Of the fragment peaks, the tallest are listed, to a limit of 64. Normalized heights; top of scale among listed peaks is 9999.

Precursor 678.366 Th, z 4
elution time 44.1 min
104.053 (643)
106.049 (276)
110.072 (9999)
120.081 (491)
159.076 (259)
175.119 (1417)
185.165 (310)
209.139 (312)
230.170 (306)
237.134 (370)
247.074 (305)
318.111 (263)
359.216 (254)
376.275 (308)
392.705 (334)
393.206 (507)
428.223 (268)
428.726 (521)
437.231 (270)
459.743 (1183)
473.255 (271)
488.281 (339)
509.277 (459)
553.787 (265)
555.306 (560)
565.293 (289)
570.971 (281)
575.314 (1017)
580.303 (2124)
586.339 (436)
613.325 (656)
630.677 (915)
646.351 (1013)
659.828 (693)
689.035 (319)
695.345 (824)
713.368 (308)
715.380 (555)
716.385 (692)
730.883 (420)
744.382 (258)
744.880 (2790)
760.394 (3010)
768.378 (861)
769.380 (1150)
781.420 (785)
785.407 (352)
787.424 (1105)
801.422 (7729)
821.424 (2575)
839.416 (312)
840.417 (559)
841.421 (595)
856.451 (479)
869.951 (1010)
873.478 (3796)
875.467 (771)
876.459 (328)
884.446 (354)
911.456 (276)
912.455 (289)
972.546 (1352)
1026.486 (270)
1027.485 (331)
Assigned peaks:
175.119	y(1) +R
488.281	y(4) +ALE
575.314	y(5) +S
646.351	y(6) +A
760.394	y(7) +N
873.478	y(8) +L
972.546	y(9) +V
555.306	y(10)^2+ +H
630.677	y(17)^3+
359.216	b(1) +(+229.16)-E
821.424	b(5)
553.787	b(7)^2+ +ER
659.828	b(9)^2+ +PD
695.345	b(10)^2+ +A
744.880	b(11)^2+ +V
801.422	b(12)^2+ +I
869.951	b(13)^2+ +H
580.303	b(13)^3+
613.325	b(14)^3+ +V
689.035	b(16)^3+ +LN
856.451	y(8)-17
428.726	y(8)-17^2+
159.076	AS internal
209.139	HV-28 internal
237.134	HV internal
110.072	imm(H)
230.170	tag ion
Leading candidate: (+229.16)-EYLADERPDAVIHVLNASALER
Probability: 99%
Formula: C116[13C]4H193N32[15N]O38; Backbone bonds with an ion: 14 of 21; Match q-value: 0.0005; From protein: Ferrous iron transport protein B (feoB, A0ABX6NGD5); Residues: 76-97; Neutral mass: 2709.435 Da; Residues whose order the peaks leave open: Y2-D5, E6-R7, P8-D9, A19-E21
Probably co-isolated: (+229.16)-DQLESAMDAAGFQNFR (3+, m/z 676.99): b(2) 473.255, b(3) 586.339, b(4) 715.380, y(6) 768.378, y(7) 839.416

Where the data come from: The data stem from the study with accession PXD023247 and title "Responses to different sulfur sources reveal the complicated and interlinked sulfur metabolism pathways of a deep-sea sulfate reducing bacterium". This one is from Oceanidesulfovibrio marinus. Conditions of this sample: run type: fraction series; strain: CS1; material: cells. Enzyme used for proteolysis: trypsin. The measurements used Q Exactive Plus as the mass spectrometer and HCD for fragmentation.